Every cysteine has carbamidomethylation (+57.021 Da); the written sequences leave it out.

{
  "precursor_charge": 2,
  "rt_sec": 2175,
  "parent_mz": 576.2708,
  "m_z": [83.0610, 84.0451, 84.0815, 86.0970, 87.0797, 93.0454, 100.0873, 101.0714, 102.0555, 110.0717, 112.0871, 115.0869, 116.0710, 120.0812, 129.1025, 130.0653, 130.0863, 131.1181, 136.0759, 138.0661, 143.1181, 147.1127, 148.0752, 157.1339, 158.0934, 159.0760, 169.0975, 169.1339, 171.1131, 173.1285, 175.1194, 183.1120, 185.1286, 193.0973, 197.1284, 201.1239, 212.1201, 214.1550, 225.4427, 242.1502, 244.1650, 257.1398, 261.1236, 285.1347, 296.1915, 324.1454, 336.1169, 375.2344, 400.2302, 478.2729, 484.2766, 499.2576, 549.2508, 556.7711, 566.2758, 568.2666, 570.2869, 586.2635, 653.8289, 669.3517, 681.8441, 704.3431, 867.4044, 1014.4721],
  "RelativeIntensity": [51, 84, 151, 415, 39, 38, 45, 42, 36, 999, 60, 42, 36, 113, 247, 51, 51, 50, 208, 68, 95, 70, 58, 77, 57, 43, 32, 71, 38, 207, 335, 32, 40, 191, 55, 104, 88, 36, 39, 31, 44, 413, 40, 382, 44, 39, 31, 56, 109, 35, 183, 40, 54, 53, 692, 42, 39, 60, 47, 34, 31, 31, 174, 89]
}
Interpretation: HFSVDPYMR 95%
PTMs: none | Chemical formula: C52H74N14O14S | Precursor error: +3.5 ppm | Bonds covered: 4 of 8 | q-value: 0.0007 | Observed mass: 1150.527 Da
Interpreted peaks:
immonium H	110.0717
immonium R-NH3	112.0871
immonium F	120.0812
immonium Y	136.0759
y1-NH3	158.0934
y1	175.1194
a2	257.1398
int PY	261.1236
b2	285.1347
y4-NH3	549.2508
y4	566.2758
b5	586.2635
y7	867.4044
y8	1014.4721

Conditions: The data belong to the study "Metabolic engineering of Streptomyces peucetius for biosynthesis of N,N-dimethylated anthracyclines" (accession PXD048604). Species: Streptomyces peucetius subsp. caesius. Enzymatic digestion was performed using trypsin. Fragmentation was carried out by HCD, with Q Exactive HF as the instrument.